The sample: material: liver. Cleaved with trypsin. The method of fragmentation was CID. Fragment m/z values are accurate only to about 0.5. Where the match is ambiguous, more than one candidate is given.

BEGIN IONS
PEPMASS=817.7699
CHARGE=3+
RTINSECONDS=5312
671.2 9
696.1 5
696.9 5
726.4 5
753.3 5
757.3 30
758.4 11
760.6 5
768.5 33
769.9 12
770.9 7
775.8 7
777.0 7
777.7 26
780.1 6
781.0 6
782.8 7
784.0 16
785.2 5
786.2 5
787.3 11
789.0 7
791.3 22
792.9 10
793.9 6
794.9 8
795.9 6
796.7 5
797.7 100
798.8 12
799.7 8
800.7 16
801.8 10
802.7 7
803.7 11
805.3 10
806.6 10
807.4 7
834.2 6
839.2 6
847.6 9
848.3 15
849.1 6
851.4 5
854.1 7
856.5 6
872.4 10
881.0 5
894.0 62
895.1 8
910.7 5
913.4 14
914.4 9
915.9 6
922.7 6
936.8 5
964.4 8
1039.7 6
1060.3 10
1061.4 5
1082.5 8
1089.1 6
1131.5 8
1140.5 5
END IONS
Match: KDLFQDLM[+15.9949]ADVVFGVPSVIVSR
Conf.: 0.90
Molecular formula: C111H179N27O33S
Calculated mass: 2450.2879 Da
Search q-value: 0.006
Measured neutral mass: 2450.288 Da
Peak assignments: {"y7+": 757.3, "b15++": 848.3, "y9+": 913.4, "b13++": 769.9, "y7+ 13C": 758.4, "y10+ or b9-H2O+": 1060.3, "y9+ 13C": 914.4, "y8+": 856.5}